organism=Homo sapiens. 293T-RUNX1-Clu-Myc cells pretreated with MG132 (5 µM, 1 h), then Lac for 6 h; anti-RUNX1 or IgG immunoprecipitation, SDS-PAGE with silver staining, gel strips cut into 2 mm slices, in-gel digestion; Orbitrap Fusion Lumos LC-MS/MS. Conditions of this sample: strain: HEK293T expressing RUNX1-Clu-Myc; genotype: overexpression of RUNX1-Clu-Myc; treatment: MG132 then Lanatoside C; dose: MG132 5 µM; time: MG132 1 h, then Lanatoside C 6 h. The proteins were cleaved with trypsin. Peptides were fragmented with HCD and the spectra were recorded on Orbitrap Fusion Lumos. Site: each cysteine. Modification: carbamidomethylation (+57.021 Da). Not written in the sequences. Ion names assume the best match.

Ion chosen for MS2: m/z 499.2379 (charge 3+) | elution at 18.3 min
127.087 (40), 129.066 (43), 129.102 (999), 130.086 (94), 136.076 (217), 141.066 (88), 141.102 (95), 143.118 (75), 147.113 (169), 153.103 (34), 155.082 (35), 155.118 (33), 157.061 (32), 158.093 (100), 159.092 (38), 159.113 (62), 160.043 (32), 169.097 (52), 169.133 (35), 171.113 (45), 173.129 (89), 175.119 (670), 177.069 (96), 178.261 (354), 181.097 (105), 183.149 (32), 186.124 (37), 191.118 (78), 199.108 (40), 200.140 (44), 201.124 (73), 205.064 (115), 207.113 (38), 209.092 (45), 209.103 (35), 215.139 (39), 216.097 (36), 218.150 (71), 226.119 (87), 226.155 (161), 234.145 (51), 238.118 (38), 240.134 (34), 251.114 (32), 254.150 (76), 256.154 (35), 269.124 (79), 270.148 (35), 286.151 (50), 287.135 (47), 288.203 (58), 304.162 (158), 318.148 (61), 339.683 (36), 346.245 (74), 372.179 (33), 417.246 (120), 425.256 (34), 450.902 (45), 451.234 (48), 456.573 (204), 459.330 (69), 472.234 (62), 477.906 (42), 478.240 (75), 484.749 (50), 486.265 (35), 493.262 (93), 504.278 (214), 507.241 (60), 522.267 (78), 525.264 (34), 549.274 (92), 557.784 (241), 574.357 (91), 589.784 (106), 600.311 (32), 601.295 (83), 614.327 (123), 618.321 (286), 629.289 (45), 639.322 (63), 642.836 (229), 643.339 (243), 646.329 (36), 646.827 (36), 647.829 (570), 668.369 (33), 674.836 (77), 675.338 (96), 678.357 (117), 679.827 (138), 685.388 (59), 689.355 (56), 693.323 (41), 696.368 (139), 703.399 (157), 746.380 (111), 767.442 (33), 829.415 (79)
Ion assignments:
| m/z | ion |
|---|---|
| 175.119 | y1+ |
| 304.162 | y2+ |
| 417.246 | y3+ |
| 504.278 | y4+ |
| 618.321 | y5+ |
| 689.355 | y6+ |
| 746.380 | y7+ |
| 525.264 | y9++ |
| 589.784 | y10++ |
| 646.329 | y11++ |
| 674.836 | y12++ |
| 205.064 | b2+ |
| 318.148 | b3+ |
| 158.093 | y1-NH3+ |
| 286.151 | y2-H2O+ |
| 287.135 | y2-NH3+ |
| 486.265 | y4-H2O+ |
| 600.311 | y5-H2O+ |
| 601.295 | y5-NH3+ |
| 829.415 | y8-CH4SO+ |
| 493.262 | y9-CH4SO++ |
| 557.784 | y10-CH4SO++ |
| 614.327 | y11-CH4SO++ |
| 642.836 | y12-CH4SO++ |
| 141.066 | b2-CH4SO+ |
| 254.150 | b3-CH4SO+ |
| 177.069 | a2+ |
| 477.906 | parent-CH4SO+++ |
| 643.339 | y12-CH4SO++ M+1 |
| 646.827 | y11++ M+1 |
| 675.338 | y12++ M+1 |
Proposed peptide: M[+15.9949]GLERM[+15.9949]GANSLER, firm
Elemental formula: C58H102N20O22S2
Mass error: -0.0 ppm
Matched intensity: 38%
Cleavages seen: 11 of 12
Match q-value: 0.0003
Species: Homo sapiens
Measured neutral mass: 1494.692 Da
Stretches of unproven order: R5-M6